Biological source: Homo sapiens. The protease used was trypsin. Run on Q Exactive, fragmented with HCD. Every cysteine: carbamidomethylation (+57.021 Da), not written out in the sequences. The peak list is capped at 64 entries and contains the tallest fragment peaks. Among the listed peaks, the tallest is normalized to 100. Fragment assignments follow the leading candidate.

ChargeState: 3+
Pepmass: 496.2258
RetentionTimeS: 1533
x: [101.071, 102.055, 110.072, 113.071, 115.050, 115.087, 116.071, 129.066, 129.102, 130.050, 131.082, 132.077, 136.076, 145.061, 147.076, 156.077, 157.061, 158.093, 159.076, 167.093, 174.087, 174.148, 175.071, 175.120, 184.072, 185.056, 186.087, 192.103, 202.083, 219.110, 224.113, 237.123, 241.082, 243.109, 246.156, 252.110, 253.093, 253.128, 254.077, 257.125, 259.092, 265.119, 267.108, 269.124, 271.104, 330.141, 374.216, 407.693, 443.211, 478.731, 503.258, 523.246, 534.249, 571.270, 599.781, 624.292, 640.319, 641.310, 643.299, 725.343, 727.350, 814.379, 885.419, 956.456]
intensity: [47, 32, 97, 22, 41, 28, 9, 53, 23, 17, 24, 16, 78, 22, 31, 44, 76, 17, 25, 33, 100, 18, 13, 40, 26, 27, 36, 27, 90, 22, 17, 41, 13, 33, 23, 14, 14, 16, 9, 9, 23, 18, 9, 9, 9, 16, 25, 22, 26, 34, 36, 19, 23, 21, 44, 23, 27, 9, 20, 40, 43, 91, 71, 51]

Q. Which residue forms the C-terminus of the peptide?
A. R, arginine.

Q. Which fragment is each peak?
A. 101.071 = imm(Q), 102.055 = imm(E), 110.072 = imm(H), 115.050 = GG internal, 131.082 = AS-CO internal, 145.061 = SG internal, 147.076 = SS-CO internal, 157.061 = SS-H2O internal, 158.093 = y1-NH3, 159.076 = AS internal, 174.087 = a2, 175.071 = SS internal, 175.120 = y1, 184.072 = b2-H2O, 185.056 = b2-NH3, 186.087 = GQ internal, 202.083 = b2, 243.109 = GGQ internal, 246.156 = y2, 257.125 = GQA internal, 267.108 = HE internal, 271.104 = b3-H2O, 330.141 = SGGQ internal, 374.216 = y3, 407.693 = y7^2, 443.211 = y8^2, 478.731 = y9^2, 503.258 = y4, 534.249 = y10-NH3^2, 571.270 = y11^2, 599.781 = y12^2, 640.319 = y5, 643.299 = y13^2, 727.350 = y6, 814.379 = y7, 885.419 = y8, 956.456 = y9

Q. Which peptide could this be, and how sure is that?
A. NSSGGQAASSHEQAR (99%)

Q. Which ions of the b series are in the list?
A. b2.

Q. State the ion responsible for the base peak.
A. That's a2 at m/z 174.087, in other words the first 2 residues (NS), charge 1+, minus CO.

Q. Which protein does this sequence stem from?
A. Filaggrin (FLG, P20930), residues 2309 to 2323.